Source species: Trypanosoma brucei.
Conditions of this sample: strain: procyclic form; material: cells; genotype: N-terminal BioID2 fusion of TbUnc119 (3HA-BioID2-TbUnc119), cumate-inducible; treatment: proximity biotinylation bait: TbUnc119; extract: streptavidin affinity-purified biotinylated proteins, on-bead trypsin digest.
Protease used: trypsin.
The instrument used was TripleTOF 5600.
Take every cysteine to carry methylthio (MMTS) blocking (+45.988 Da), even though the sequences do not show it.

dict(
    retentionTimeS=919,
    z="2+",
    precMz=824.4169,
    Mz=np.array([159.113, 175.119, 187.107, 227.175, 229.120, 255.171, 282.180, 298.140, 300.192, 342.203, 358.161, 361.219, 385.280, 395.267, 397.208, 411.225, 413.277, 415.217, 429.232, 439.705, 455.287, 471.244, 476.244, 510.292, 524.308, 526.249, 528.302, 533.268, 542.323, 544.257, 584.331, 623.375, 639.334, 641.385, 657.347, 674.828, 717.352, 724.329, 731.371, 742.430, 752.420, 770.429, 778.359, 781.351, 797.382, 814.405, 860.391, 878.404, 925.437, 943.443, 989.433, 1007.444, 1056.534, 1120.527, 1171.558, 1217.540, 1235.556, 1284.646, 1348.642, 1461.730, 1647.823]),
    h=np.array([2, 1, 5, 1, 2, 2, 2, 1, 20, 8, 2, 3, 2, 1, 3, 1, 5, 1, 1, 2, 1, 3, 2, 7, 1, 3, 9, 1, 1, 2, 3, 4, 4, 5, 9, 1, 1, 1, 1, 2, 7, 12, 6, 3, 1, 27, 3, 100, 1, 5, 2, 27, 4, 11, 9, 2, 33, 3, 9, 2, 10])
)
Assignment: SVLIDLEPGTM[Oxidation]DSVR
Estimated confidence: 0.99
Mods: oxidation on M11 | Molecular formula: C69H118N18O26S | Calculated monoisotopic mass: 1646.8185 Da | Intensity explained: 91% | Cleavages seen: 11 of 14 | Protein: Tubulin beta chain (TB927.1.2330, Q4GYY6) | Location: 63-77 | Taxon: Trypanosoma brucei
Peak identities: y1 = 175.12; y3 = 361.22; y4 = 476.24; y6 = 724.33; y7 = 781.35; y8 = 878.40; y8^2 = 439.71; y9 = 1007.44; y10 = 1120.53; y11 = 1235.56; y12 = 1348.64; y12^2 = 674.83; y13 = 1461.73; y13^2 = 731.37; b2 = 187.11; b3 = 300.19; b4 = 413.28; b5 = 528.30; b6 = 641.39; b7 = 770.43; y7-CH4SO = 717.35; y8-CH4SO = 814.41; y8-H2O = 860.39; y9-CH4SO = 943.44; y9-H2O = 989.43; y10-CH4SO = 1056.53; y11-CH4SO = 1171.56; y11-H2O = 1217.54; y12-CH4SO = 1284.65; b3-H2O = 282.18; b4-H2O = 395.27; b5-H2O = 510.29; b6-H2O = 623.38; b7-H2O = 752.42; a2 = 159.11; a4 = 385.28; a7 = 742.43; prec = 1647.82; internal LI = 227.18; internal ID = 229.12; internal LID = 342.20; internal DLE = 358.16; internal LEPG = 397.21; internal LIDL = 455.29; internal IDLE = 471.24